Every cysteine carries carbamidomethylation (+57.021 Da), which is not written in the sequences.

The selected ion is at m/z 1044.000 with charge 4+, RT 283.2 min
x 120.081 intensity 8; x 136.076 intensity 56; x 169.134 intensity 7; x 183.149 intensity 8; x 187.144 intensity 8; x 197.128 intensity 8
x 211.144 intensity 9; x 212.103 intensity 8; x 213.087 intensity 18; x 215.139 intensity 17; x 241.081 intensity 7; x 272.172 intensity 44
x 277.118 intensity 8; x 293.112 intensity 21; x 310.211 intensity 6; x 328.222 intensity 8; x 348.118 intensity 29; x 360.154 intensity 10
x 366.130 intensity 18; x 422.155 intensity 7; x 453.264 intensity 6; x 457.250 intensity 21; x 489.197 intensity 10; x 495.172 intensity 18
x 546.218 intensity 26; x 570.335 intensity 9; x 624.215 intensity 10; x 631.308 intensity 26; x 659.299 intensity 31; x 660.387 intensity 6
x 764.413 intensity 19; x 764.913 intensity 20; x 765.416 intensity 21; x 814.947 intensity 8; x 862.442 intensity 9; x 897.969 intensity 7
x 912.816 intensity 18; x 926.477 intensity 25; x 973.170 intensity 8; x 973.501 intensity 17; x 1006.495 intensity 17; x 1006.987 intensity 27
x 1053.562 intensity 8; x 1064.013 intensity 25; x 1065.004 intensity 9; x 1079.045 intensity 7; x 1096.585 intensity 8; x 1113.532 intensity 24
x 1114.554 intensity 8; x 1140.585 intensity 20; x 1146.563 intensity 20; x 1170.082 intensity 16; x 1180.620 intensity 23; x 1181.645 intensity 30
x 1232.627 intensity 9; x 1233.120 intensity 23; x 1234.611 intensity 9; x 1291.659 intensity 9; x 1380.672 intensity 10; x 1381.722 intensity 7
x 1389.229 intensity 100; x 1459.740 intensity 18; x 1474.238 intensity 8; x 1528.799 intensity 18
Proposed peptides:
- DSYEENPDFEGIPVLELVDSMANWVHHTQHILPQGR (prob. 90%)
PTMs: none
Theoretical neutral mass: 4171.9698 Da
Intensity explained: 44%
Backbone bonds with an ion: 11 of 35
Protein's organism: Homo sapiens
Residues whose order the peaks leave open: D1-Y3, N6-I12, P13-L15, S20-I31, P33-R36
Annotated peaks:
x 120.081 intensity 8 annotation imm(F); x 136.076 intensity 56 annotation imm(Y); x 169.134 intensity 7 annotation n/a; x 183.149 intensity 8 annotation n/a; x 187.144 intensity 8 annotation n/a; x 197.128 intensity 8 annotation n/a
x 211.144 intensity 9 annotation n/a; x 212.103 intensity 8 annotation n/a; x 213.087 intensity 18 annotation n/a; x 215.139 intensity 17 annotation n/a; x 241.081 intensity 7 annotation n/a; x 272.172 intensity 44 annotation n/a
x 277.118 intensity 8 annotation n/a; x 293.112 intensity 21 annotation n/a; x 310.211 intensity 6 annotation int(IPV); x 328.222 intensity 8 annotation n/a; x 348.118 intensity 29 annotation b3-H2O; x 360.154 intensity 10 annotation int(PDF)
x 366.130 intensity 18 annotation b3; x 422.155 intensity 7 annotation int(YEE); x 453.264 intensity 6 annotation n/a; x 457.250 intensity 21 annotation y4; x 489.197 intensity 10 annotation int(PDFE); x 495.172 intensity 18 annotation b4
x 546.218 intensity 26 annotation int(PDFEG); x 570.335 intensity 9 annotation y5; x 624.215 intensity 10 annotation b5; x 631.308 intensity 26 annotation n/a; x 659.299 intensity 31 annotation int(PDFEGI); x 660.387 intensity 6 annotation n/a
x 764.413 intensity 19 annotation n/a; x 764.913 intensity 20 annotation n/a; x 765.416 intensity 21 annotation n/a; x 814.947 intensity 8 annotation n/a; x 862.442 intensity 9 annotation n/a; x 897.969 intensity 7 annotation n/a
x 912.816 intensity 18 annotation n/a; x 926.477 intensity 25 annotation y24^3; x 973.170 intensity 8 annotation n/a; x 973.501 intensity 17 annotation n/a; x 1006.495 intensity 17 annotation y17^2; x 1006.987 intensity 27 annotation n/a
x 1053.562 intensity 8 annotation n/a; x 1064.013 intensity 25 annotation y18^2; x 1065.004 intensity 9 annotation n/a; x 1079.045 intensity 7 annotation n/a; x 1096.585 intensity 8 annotation n/a; x 1113.532 intensity 24 annotation y19^2
x 1114.554 intensity 8 annotation n/a; x 1140.585 intensity 20 annotation n/a; x 1146.563 intensity 20 annotation n/a; x 1170.082 intensity 16 annotation y20^2; x 1180.620 intensity 23 annotation n/a; x 1181.645 intensity 30 annotation n/a
x 1232.627 intensity 9 annotation n/a; x 1233.120 intensity 23 annotation n/a; x 1234.611 intensity 9 annotation y21^2; x 1291.659 intensity 9 annotation n/a; x 1380.672 intensity 10 annotation n/a; x 1381.722 intensity 7 annotation n/a
x 1389.229 intensity 100 annotation y24^2; x 1459.740 intensity 18 annotation n/a; x 1474.238 intensity 8 annotation n/a; x 1528.799 intensity 18 annotation n/a

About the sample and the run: Derived from Homo sapiens. Conditions of this sample: material: ejaculated spermatozoa. The proteins had been digested by trypsin. Note that fragmentation was by HCD.